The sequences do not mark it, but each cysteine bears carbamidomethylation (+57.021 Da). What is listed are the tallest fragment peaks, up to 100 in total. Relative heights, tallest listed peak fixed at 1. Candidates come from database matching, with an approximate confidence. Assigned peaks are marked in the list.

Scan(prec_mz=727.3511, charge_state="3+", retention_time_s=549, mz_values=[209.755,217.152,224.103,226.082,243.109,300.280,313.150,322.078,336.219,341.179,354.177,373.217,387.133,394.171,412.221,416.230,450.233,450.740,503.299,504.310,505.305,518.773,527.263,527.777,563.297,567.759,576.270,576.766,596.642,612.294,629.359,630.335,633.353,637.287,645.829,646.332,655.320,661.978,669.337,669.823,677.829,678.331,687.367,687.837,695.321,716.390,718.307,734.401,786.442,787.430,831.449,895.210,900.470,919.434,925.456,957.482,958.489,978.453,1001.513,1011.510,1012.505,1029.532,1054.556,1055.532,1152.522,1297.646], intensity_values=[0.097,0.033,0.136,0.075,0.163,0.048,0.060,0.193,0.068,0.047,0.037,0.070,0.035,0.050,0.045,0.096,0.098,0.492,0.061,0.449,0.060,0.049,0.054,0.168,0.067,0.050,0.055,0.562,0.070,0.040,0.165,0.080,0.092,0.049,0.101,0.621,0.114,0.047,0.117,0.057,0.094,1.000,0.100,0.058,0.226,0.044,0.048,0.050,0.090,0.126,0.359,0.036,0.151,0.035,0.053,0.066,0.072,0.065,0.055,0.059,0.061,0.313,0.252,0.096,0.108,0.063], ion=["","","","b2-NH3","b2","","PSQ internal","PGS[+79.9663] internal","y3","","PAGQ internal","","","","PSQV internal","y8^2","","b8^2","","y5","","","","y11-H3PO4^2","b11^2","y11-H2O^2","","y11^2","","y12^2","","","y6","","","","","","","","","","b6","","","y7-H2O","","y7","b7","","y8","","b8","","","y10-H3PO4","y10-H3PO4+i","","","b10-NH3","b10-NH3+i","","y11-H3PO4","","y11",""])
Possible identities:
* NQK[+4.0251]PSQVNGAPGS[+79.9663]PTEPAGQK[+4.0251] [0.90]
Modifications: a SILAC label on K3, phosphorylation on S13 and a SILAC label on K21
Elemental formula: C87H135[2H]8N28O35P
Mass error: -9.0 ppm
Intensity explained: 47%
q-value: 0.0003
Species: Homo sapiens

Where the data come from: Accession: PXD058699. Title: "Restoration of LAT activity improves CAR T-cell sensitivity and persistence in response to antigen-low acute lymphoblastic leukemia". The sample comes from Homo sapiens. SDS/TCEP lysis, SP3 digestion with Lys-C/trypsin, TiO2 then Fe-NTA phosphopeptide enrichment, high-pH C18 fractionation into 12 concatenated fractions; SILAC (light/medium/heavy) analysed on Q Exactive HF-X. Conditions of this sample: strain: Jurkat (CD22BBz CAR clone) co-incubated with NALM6; material: cells; time: 15 min co-incubation; extract: phosphopeptides (TiO2 and Fe-NTA enrichment); fraction: high pH fraction 5. Cleavage enzyme: trypsin. Precursors were fragmented using HCD; instrument: Q Exactive HF-X.